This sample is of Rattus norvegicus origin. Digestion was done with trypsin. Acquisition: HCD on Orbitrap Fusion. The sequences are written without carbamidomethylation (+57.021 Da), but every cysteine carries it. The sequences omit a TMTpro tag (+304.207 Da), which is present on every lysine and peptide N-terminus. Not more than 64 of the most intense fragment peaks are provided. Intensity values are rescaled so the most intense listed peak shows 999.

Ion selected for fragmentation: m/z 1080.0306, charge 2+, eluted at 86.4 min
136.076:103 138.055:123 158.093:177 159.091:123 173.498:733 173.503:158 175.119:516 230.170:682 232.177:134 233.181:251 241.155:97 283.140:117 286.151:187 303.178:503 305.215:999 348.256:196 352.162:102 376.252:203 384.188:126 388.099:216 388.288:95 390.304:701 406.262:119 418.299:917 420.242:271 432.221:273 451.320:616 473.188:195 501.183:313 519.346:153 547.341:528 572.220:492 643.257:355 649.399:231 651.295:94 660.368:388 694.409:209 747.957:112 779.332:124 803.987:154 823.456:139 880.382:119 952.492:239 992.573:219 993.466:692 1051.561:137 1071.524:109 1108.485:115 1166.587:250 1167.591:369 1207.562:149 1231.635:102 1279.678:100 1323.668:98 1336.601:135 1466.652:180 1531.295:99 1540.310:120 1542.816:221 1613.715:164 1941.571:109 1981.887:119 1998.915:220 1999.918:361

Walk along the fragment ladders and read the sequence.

Precursor at m/z 1080.0306 and 2+, hence neutral mass 2158.047 Da.

y series, read from the C-terminus, starting from water plus a proton (19.018):
y1 175.119: +156.101 = R
y2 303.178: +128.059 = Q
y3 432.221: +129.043 = E
y? 779.332: +347.111 = an unresolved gap
y? 880.382: +101.050 = T
y? 993.466: +113.084 = L/I
y? 1108.485: +115.019 = D
y? 1207.562: +99.077 = V
y? 1336.601: +129.039 = E
Last y -> MH+ (whole peptide): 822.45 = an unresolved gap

The b ions, taken from the N-terminus, build up from a proton (1.007):
b1 418.299: +417.292 = L/I with the terminal +304.21
b2 547.341: +129.042 = E
b3 694.409: +147.068 = F
b4 823.456: +129.047 = E
b5 952.492: +129.036 = E
b6 1051.561: +99.069 = V
b7 1166.587: +115.026 = D
b8 1279.678: +113.091 = L/I

Putting the steps together: LEFEEVDLT{347.111}EQR. This is not a full sequence. Mass does not tell L from I, so L stands for either.

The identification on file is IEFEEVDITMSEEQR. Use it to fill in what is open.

Gap 347.111 -> MSE (347.115)
Total: 2158.042 Da calculated, 2158.047 Da from the precursor.

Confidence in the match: high, 99%
Fragment matches: y1-NH3 at 158.093, y1 at 175.119, y2-NH3 at 286.151, y2 at 303.178, intact tag at 305.215, a1 at 390.304, b1 at 418.299, y3 at 432.221, internal EEVD at 473.188, a2 at 519.346, b2 at 547.341, b3 at 694.409, y6 at 779.332, b4 at 823.456, y7 at 880.382, b5 at 952.492, y8 at 993.466, b6 at 1051.561, precursor-NH3++ at 1071.524, y9 at 1108.485, b7 at 1166.587, y10 at 1207.562, b8 at 1279.678, y11 at 1336.601